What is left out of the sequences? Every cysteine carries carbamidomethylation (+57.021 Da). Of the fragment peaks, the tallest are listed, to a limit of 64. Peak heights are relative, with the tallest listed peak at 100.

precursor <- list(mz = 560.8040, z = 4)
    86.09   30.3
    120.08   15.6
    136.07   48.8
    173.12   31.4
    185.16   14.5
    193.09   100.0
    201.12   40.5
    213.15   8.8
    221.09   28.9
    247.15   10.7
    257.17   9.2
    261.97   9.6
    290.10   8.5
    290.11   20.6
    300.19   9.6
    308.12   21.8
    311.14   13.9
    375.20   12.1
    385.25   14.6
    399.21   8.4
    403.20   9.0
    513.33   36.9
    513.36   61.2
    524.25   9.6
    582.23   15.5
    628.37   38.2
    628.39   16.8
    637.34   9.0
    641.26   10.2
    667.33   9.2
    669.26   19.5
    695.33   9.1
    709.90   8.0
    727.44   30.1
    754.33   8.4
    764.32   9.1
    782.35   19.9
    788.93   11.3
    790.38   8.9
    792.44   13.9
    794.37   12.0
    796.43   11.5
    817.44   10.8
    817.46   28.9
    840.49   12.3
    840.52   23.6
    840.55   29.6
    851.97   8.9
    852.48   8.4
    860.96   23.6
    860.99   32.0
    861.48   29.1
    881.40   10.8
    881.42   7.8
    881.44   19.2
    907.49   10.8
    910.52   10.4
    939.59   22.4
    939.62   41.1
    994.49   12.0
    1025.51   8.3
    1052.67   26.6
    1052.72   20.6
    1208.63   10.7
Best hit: GYSLVSGGTDNHLVLVDLRPK (prob. 99%)
Modifications: none
Formula: C99H162N28O31
Precursor mass error: -4.1 ppm
Explained intensity: 44%
From protein: Serine hydroxymethyltransferase, mitochondrial (SHMT2, P34897)
Species: Homo sapiens
Measured neutral mass: 2239.187 Da
Residues the ladder does not order: G1-Y2, L4-V5, G8-T9, D10-H12, L18-K21
Identified fragments: y(4) 513.36, y(5) 628.37, y(6) 727.44, y(7) 840.52, y(8) 939.59, y(9) 1052.67, y(12)++ 709.90, y(14)++ 788.93, y(15)++ 817.46, y(16)++ 860.96, b(2) 221.09, b(3) 308.12, y(16)-H2O++ 851.97, b(3)-H2O 290.11, b(4)-H2O 403.20, a(2) 193.09, int SLV 300.19, immonium L/I 86.09, immonium Y 136.07

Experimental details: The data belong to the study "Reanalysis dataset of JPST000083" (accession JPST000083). The biological source of the sample is Homo sapiens. Recorded for this sample: strain: 414C2 induced pluripotent stem cell line; material: cells. Enzyme: trypsin. The spectra were recorded on TripleTOF 5600.